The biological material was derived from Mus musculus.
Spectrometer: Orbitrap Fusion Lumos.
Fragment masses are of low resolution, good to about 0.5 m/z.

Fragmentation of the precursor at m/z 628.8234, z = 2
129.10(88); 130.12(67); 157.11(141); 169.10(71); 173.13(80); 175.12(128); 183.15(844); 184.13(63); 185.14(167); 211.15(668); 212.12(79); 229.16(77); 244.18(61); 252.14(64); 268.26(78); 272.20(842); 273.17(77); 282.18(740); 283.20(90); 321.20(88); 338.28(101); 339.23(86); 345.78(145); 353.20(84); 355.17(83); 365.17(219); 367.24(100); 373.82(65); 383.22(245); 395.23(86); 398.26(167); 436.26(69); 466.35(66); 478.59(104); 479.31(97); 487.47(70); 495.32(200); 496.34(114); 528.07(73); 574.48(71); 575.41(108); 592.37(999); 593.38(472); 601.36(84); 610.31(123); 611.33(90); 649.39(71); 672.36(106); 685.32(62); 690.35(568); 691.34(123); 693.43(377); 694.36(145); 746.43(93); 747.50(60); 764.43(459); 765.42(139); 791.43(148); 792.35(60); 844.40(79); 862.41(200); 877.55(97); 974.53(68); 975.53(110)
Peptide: LAPLATPPGS(+79.97)PR (near certain, 99%)
Chemical formula: C53H90N15O18P
Theoretical neutral mass: 1255.6326 Da
Mass error: -0.3 ppm
Share of listed intensity explained: 56%
Cleavages seen: 7 of 11
From protein: Voltage-gated potassium channel KCNC3 (Kcnc3, Q63959)
Protein positions: 745-756
Protein's organism: Mus musculus
Peak identities:
m/z 157.11: y1-H2O or a2
m/z 175.12: y1
m/z 185.14: b2
m/z 272.20: y2
m/z 282.18: b3
m/z 345.78: y6++
m/z 367.24: a4
m/z 395.23: b4
m/z 398.26: y4-H3PO4
m/z 466.35: b5
m/z 495.32: y5-H3PO4
m/z 592.37: y6-H3PO4
m/z 672.36: y6-H2O
m/z 690.35: y6
m/z 691.34: y6 isotope
m/z 693.43: y7-H3PO4
m/z 694.36: y7-H3PO4 isotope
m/z 764.43: y8-H3PO4
m/z 765.42: y8-H3PO4 isotope
m/z 791.43: y7
m/z 792.35: y7 isotope
m/z 844.40: y8-H2O
m/z 862.41: y8
m/z 877.55: y9-H3PO4
m/z 974.53: y10-H3PO4
m/z 975.53: y9